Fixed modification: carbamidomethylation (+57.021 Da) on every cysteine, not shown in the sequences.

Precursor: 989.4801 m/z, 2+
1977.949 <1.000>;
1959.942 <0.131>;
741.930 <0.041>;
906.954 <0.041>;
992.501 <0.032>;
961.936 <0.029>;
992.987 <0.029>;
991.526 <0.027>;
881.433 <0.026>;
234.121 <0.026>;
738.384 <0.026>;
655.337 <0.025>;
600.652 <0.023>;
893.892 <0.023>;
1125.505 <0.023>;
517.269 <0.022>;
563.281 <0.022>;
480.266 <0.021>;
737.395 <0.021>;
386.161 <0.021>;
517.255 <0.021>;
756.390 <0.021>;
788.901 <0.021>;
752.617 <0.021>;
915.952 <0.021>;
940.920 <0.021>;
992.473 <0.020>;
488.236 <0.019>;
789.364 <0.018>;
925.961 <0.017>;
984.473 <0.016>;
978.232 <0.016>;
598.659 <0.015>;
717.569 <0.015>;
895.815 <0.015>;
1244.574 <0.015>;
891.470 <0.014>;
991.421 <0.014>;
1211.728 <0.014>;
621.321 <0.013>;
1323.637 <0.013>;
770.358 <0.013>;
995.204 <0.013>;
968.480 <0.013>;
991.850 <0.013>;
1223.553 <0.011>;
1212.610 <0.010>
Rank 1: HTTTTLTPDQIHDIGQAE (moderate, 80%)
Fragment ions: [(1977.949, "precursor"), (906.954, "b17-H2O^2"), (738.384, "b7-H2O"), (655.337, "b6"), (1125.505, "y10"), (386.161, "y4-H2O"), (517.255, "y5"), (756.390, "b7"), (915.952, "b17^2"), (992.473, "y9-H2O"), (1323.637, "y12"), (968.480, "b9")]

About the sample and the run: The sample was taken from Caulobacter vibrioides NA1000. Experimental condition: strain: NA1000; medium: PYE. Protease for the digest: trypsin. The instrument in this experiment was timsTOF Pro.